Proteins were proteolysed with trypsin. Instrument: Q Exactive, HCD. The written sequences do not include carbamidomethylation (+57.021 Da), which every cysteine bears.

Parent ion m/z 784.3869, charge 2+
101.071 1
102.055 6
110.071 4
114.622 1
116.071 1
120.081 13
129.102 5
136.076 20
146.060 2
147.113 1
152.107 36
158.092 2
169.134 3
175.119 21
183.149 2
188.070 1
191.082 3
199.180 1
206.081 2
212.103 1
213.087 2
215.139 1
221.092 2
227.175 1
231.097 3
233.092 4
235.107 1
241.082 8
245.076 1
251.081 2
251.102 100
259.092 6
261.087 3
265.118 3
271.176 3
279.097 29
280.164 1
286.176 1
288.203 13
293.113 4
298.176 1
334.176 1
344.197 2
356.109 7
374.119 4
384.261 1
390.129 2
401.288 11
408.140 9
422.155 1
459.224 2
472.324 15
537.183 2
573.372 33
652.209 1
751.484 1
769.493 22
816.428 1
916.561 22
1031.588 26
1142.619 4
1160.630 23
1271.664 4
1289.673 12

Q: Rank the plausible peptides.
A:
1) DYEEDFK(cr)TALLR (confidence 0.99)

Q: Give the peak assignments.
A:
y1	175.119
y2	288.203
y3	401.288
y4	472.324
y5	573.372
y6	769.493
y7	916.561
y8	1031.588
y9	1160.630
y10	1289.673
b2	279.097
b3	408.140
b4	537.183
b5	652.209
y1-NH3	158.092
y2-NH3	271.176
y3-NH3	384.261
y6-H2O	751.484
y9-H2O	1142.619
y10-H2O	1271.664
b2-H2O	261.087
b3-H2O	390.129
a2	251.102
internal LL-CO	199.180
internal LL	227.175
internal EE-CO	231.097
internal EE-H2O	241.082
internal ED	245.076
internal EE	259.092
internal YE-CO	265.118
internal K(cr)T-H2O	280.164
internal TAL	286.176
internal YE	293.113
internal K(cr)T	298.176
internal FK(cr)	344.197
internal EED-H2O	356.109
internal EED	374.119
internal YEE	422.155
internal DFK(cr)	459.224
imm. E	102.055
imm. F	120.081
imm. Y	136.076

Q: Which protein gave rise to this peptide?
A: Protein YihD (yihD, P0ADQ1), residues 71 to 82.

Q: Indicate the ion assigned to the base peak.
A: The signal at m/z 251.102 corresponds to a2, namely the first 2 residues (DY), charge 1+, minus CO.